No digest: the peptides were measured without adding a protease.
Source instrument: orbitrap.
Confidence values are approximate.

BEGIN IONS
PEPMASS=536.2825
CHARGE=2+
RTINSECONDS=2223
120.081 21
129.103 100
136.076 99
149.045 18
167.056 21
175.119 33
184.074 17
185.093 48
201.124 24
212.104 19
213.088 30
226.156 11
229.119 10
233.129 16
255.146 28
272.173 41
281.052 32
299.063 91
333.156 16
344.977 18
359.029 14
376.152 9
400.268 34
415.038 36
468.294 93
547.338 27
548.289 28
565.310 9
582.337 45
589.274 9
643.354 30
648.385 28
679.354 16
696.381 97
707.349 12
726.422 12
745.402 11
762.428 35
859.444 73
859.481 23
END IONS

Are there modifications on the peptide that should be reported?
Yes, report cyclisation to pyroglutamate on the N-terminus.

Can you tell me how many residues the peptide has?
The peptide is 9 residues long.

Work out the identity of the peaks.
y1+ 175.119
y3+ 400.268
y4+ 547.338
y5+ 648.385
y6+ 762.428
y7+ 859.481
b2+ 213.088
y6-NH3+ 745.402
a2+ 185.093
imm(F) 120.081

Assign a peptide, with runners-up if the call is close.
[-17.0265]-QTPNTFPKR
P(correct): 85%
Lower-ranked matches: [-17.0265]-QTPNTFKPR - 10%
Probably co-isolated: DPYNNPVPR [z=2] - y2+ 272.173, b3+ 376.152, y4+ 468.294, y5+ 582.337, y6+ 696.381, y7+ 859.444